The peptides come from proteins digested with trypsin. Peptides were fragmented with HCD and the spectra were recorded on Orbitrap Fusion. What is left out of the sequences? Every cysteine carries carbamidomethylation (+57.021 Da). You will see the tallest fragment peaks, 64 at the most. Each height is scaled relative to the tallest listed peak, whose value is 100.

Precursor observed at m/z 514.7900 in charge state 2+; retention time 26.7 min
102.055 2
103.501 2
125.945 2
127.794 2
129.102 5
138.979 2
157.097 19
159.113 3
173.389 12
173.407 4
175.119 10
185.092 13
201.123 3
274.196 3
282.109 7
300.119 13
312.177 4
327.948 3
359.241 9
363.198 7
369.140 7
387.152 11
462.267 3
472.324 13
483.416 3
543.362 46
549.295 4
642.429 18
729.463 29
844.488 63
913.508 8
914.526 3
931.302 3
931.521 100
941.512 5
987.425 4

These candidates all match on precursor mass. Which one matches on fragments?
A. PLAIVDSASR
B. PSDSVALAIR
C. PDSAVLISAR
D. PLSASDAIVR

Candidate B: PSDSVALAIR. Match counts for b and y ions: 2 for A, 11 for B, 4 for C and 2 for D.

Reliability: 0.99
Assigned peaks: 157.097 a2; 175.119 y1; 185.092 b2; 282.109 b3-18; 300.119 b3; 359.241 y3; 369.140 b4-18; 387.152 b4; 472.324 y4; 543.362 y5; 642.429 y6; 729.463 y7; 844.488 y8; 913.508 y9-18; 931.521 y9